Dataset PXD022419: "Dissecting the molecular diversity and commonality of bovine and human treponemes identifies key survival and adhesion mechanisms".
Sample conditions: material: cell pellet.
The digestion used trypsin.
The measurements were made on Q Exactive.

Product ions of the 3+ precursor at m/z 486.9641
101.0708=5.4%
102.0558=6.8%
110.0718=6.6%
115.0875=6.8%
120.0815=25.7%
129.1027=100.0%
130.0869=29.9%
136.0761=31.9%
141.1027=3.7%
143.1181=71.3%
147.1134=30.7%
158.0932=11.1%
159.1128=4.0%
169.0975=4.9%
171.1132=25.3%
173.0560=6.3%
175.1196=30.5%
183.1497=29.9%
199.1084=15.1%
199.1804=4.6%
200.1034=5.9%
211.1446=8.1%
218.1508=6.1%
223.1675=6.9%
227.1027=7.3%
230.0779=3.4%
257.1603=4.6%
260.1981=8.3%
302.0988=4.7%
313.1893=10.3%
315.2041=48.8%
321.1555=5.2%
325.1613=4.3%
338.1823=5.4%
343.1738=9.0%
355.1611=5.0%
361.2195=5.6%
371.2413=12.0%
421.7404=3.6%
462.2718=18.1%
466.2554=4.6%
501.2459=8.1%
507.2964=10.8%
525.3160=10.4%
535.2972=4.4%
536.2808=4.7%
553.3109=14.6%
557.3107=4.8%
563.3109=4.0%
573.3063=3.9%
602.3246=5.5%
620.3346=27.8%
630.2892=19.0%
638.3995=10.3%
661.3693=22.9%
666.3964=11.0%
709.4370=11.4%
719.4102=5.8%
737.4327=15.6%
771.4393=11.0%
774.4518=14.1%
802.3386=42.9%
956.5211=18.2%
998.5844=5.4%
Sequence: KFGKPEQGTLLLK
Match confidence: probable
Close rivals: none in contention
Mods: none
Formula: C68H115N17O18
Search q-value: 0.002
From protein: Chemotaxis protein CheA (cheA, A0A0B7GWL2)
Location: 522-534
Neutral mass: 1457.870 Da
Order not shown by the fragments: K1-K4, P5-L11
Ions assigned:
* 129.1027 = y1-H2O
* 147.1134 = y1
* 130.0869 = y1-NH3
* 120.0815 = imm(F)
* 158.0932 = b3-H2O 2+
* 260.1981 = y2
* 102.0558 = imm(E)
* 101.0708 = imm(Q)
* 998.5844 = y9
* 535.2972 = b10-NH3 2+
Likely co-fragmented peptide: EGRPIIAVGTTSVR (3+), giving y1 175.1196, b3 343.1738, y3 361.2195, b5 553.3109, y5 563.3109, y6 620.3346, b6 666.3964, b7 737.4327